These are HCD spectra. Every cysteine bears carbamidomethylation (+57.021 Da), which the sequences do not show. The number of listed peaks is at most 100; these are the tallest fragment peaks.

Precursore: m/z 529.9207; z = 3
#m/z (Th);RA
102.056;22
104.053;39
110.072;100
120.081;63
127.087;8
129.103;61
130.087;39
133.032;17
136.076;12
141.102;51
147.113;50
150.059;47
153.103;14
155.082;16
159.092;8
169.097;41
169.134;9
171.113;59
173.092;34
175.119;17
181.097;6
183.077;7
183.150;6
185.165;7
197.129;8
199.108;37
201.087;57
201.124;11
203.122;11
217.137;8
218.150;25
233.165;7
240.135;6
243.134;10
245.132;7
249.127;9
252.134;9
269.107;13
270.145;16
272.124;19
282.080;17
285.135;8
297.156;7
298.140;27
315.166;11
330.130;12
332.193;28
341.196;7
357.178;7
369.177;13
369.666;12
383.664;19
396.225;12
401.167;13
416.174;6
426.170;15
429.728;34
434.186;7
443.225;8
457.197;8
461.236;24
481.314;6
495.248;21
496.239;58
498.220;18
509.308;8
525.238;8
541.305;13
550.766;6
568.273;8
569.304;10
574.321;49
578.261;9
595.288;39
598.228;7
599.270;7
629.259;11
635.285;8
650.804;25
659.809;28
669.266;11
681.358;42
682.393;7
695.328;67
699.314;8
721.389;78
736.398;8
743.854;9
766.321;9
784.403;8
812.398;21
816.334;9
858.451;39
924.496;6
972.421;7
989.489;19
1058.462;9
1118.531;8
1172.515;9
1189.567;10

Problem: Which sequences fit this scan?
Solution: TPAEAEMHFLENAK
Conf.: 0.99

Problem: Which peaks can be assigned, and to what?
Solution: 102.06: immonium E, 104.05: immonium M, 110.07: immonium H, 120.08: immonium F, 129.10: y1-H2O, 130.09: y1-NH3, 141.10: internal PA-CO, 147.11: y1, 169.10: internal PA, 171.11: a2, 173.09: internal AE-CO, 181.10: b2-H2O, 183.08: internal AE-H2O, 199.11: b2, 201.09: internal AE, 201.12: y2-NH3, 218.15: y2, 243.13: internal LE, 252.13: b3-H2O, 269.11: internal MH, 270.15: b3, 272.12: internal AEA, 285.14: internal HF, 298.14: internal PAE, 315.17: y3-NH3, 330.13: internal EAE, 332.19: y3, 357.18: internal LEN, 369.18: internal PAEA, 401.17: internal AEAE, 416.17: internal MHF, 429.73: y7 2+, 434.19: b8 2+, 443.23: y4-H2O, 461.24: y4, 495.25: y8 2+, 496.24: y13 3+, 498.22: internal PAEAE, 550.77: y9-H2O 2+, 574.32: y5, 595.29: y10 2+, 599.27: b6, 629.26: internal PAEAEM, 650.80: y11-H2O 2+, 659.81: y11 2+, 695.33: y12 2+, 721.39: y6, 743.85: y13 2+, 858.45: y7, 989.49: y8, 1118.53: y9, 1189.57: y10